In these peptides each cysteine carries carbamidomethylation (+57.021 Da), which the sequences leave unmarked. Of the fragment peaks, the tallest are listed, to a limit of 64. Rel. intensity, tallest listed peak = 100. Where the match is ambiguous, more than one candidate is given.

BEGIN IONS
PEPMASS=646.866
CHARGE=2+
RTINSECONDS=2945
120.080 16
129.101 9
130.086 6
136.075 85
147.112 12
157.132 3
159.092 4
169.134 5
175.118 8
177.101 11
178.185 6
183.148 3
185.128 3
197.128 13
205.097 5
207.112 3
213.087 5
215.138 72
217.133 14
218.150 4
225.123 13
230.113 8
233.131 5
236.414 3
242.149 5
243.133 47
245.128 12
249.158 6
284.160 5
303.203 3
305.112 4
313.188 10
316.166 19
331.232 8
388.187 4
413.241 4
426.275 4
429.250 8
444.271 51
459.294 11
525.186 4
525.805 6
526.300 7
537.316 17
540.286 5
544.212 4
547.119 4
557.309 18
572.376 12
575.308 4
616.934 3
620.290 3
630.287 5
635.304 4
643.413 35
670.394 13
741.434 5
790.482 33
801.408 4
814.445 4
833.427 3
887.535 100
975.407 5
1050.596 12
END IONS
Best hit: ELYPFALQLAK
Chance of being right: 99%
Not ruled out: -
Formula: C63H97N13O16; Share of listed intensity explained: 77%; Bonds covered: 9 of 10; Source protein: E3 ubiquitin-protein ligase PEP5 (PEP5, P12868); Species: Saccharomyces cerevisiae; Residues whose order the peaks leave open: E1-L2
Peak identities: 887.535 y8, 136.075 immonium Y, 215.138 a2, 444.271 y8^2+, 243.133 b2, 643.413 y6, 790.482 y7, 316.166 internal PFA, 557.309 internal PFALQ, 120.080 immonium F, 217.133 internal PF-CO, 670.394 internal PFALQL, 225.123 b2-H2O, 147.112 y1, 572.376 y5, 245.128 internal PF, 1050.596 y9, 459.294 y4, 313.188 internal ALQ, 129.101 y1-H2O, 429.250 internal PFAL, 331.232 y3, 525.805 y9^2+, 130.086 y1-NH3, 242.149 internal LQ, 218.150 y2, 388.187 b3-H2O, 157.132 internal AL-CO, 185.128 internal AL

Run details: Biological source: Saccharomyces cerevisiae. The sample: method: Orbitrap Fusion Lumos, C-terminal FLAG tag dataset. Enzyme: trypsin.